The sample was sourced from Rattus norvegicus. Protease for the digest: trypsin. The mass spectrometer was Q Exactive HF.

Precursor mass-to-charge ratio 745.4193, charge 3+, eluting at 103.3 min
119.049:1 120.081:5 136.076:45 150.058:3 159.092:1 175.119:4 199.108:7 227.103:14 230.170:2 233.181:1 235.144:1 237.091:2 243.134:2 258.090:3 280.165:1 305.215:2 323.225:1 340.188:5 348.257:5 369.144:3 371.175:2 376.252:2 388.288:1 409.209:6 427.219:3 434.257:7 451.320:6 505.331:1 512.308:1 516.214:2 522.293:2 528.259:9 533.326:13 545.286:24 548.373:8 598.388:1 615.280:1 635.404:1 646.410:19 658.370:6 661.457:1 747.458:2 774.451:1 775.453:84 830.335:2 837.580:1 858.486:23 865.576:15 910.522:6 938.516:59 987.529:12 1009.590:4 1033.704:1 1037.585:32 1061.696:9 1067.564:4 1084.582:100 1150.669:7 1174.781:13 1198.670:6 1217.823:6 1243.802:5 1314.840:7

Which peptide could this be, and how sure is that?
[TMTpro]-EVLEYVIPELSIPC[Carbamidomethyl]LR
Match probability: 0.99

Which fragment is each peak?
1084.582 (y9+) | 775.453 (b4+) | 938.516 (b5+) | 136.076 (imm. Y) | 1037.585 (b6+) | 545.286 (y4+) | 858.486 (y7+) | 646.410 (b3+) | 227.103 (int. PE) | 533.326 (b2+) | 987.529 (y8+) | 528.259 (y4-NH3+) | 1150.669 (b7+) | 199.108 (int. PE-CO) | 434.257 (b1+) | 910.522 (a5+) | 658.370 (y5+) | 340.188 (int. IPE) | 175.119 (y1+) | 1009.590 (a6+) | 1067.564 (y9-NH3+) | 427.219 (int. PELS) | 258.090 (int. PC[Carbamidomethyl]) | 305.215 (cleaved tag) | 747.458 (a4+) | 243.134 (int. LE) | 371.175 (int. IPC[Carbamidomethyl]) | 505.331 (a2+)

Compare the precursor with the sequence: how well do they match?
Error +0.4 ppm vs. calculated m/z 745.4190.

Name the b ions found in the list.
b1, b2, b3, b4, b5, b6 and b7.